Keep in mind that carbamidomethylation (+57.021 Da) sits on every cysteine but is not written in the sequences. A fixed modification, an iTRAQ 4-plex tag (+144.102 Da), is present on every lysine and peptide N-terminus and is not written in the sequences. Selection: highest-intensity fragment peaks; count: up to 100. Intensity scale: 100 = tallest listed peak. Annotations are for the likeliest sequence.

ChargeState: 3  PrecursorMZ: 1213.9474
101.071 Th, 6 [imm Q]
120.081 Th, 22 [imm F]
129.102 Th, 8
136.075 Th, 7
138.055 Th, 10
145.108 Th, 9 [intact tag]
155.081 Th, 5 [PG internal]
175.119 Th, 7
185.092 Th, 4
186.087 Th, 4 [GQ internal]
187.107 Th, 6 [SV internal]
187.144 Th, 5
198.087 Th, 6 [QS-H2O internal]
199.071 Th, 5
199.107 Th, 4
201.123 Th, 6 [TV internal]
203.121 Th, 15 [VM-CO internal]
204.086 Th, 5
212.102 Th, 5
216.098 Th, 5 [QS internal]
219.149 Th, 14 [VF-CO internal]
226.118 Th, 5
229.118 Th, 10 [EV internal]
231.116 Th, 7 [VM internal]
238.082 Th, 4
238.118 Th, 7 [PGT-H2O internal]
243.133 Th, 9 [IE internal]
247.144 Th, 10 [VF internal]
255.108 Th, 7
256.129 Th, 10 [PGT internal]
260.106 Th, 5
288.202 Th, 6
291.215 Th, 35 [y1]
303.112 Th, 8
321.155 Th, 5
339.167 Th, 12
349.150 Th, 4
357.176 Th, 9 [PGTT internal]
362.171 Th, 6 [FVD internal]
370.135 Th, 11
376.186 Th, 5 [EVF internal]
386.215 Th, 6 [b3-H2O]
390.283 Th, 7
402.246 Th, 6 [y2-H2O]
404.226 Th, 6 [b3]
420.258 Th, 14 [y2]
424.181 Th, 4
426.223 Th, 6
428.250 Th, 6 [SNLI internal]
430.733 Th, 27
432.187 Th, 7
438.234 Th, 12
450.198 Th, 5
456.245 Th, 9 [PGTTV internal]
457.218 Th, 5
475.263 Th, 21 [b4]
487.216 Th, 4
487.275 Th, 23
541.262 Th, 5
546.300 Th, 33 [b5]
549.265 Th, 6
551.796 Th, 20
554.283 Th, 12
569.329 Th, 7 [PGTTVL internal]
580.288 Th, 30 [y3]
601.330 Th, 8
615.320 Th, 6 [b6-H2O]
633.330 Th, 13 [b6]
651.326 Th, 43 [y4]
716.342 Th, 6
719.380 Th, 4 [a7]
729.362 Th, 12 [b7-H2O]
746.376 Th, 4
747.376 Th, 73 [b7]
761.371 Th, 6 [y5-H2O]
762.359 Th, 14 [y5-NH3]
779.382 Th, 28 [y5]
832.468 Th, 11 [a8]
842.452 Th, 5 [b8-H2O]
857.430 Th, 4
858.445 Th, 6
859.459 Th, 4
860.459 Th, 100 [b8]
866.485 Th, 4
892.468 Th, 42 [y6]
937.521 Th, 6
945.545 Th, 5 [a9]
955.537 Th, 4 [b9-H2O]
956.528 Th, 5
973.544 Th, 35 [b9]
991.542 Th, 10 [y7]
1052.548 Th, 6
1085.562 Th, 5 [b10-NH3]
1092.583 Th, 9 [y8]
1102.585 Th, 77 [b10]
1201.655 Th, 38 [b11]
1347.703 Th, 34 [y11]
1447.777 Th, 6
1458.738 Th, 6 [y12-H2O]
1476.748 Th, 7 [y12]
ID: TGTAASNLIEVFVDGQSVMVEPGTTVLQACEK - 0.99
Chemical formula: C151[13C]6H259N39[15N]2O53S2
Monoisotopic mass: 3638.8415 Da
Error: -5.8 ppm
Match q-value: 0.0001
Measured neutral mass: 3638.820 Da
Cleavage: one end was not made by the enzyme

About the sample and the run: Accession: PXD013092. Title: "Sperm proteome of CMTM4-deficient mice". Sample from Mus musculus. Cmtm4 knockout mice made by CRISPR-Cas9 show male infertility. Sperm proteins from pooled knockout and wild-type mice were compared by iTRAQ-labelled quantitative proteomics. The sample: material: sperm; itraq mix: Cmtm4 knockout and wild type. Protein cleavage by trypsin. Run on Q Exactive.